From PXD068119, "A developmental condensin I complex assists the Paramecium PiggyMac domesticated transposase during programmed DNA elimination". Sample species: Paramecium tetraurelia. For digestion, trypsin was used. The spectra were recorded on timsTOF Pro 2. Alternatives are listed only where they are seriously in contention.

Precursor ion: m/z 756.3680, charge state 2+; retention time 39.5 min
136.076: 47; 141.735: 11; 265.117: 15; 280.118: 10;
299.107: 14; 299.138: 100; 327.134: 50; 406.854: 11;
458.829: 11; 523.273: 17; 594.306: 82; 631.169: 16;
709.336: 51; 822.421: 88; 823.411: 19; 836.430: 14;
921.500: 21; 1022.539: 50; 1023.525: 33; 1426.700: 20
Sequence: YYYTVIDAPGH(cam)R (prob. 70%)
Precursor neutral mass: 1510.721 Da
Annotation: {"299.138": "a2", "822.421": "y7", "594.306": "y5", "709.336": "y6", "327.134": "b2", "1022.539": "y9", "136.076": "Y immonium", "523.273": "y4", "265.117": "internal YT"}